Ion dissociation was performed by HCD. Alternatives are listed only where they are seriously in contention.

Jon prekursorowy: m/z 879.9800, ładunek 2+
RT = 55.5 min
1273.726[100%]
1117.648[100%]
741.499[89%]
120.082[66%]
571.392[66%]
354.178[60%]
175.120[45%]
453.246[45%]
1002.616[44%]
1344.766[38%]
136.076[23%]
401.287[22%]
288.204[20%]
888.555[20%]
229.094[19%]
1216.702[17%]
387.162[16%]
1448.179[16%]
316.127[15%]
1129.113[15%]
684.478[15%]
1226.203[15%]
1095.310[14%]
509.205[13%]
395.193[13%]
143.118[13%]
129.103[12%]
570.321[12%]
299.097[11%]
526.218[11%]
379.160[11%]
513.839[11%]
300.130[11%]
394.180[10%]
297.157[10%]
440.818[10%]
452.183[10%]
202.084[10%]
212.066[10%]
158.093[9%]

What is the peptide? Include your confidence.
VSNNAGVDNFGLGLLLR 0.99

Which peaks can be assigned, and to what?
120.082	imm(F)
158.093	y1-NH3+
175.120	y1+
202.084	internal SN
229.094	internal NN
288.204	y2+
300.130	internal NNA
316.127	internal SNN
387.162	internal SNNA
401.287	y3+
571.392	y5+
684.478	y6+
741.499	y7+
1002.616	y9+
1117.648	y10+
1216.702	y11+
1273.726	y12+
1344.766	y13+

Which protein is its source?
Succinyl-CoA:3-ketoacid coenzyme A transferase 1, mitochondrial (OXCT1, P55809), residues 88 to 104.

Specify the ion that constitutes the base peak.
The signal at m/z 1273.726 is annotated y12+: the last 12 residues (GVDNFGLGLLLR), charge 1+.

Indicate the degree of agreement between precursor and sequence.
The error is +1.7 ppm relative to the theoretical m/z of 879.9785.

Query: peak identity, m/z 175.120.
You are looking at y1+ at m/z 175.120, which corresponds to the last residue (R), charge 1+.